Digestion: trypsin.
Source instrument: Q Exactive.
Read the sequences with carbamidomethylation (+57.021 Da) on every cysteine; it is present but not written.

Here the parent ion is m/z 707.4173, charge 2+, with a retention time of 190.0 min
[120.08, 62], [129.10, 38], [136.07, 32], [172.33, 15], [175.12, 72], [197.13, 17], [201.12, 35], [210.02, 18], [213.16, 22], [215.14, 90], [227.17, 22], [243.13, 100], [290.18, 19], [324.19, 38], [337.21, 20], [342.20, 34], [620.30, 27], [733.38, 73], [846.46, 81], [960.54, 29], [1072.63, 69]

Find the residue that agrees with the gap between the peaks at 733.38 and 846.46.
It works out to 113.08, which fits leucine or isoleucine (L/I) (residue mass 113.08).

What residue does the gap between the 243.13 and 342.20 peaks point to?
gap=99.07; residue=valine (V); residue mass=99.07

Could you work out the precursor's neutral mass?
Computed: 1412.820 Da. Method: (m/z − 1.00728) × 2.

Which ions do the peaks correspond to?
175.12 is y1+ | 213.16 is internal-LV | 215.14 is a2+ | 227.17 is internal-LL | 243.13 is b2+ | 324.19 is b3-H2O+ | 342.20 is b3+ | 620.30 is y4+ | 733.38 is y5+ | 846.46 is y6+ | 1072.63 is y8+

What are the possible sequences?
ELVLLLLQWMR
Certainty: very strong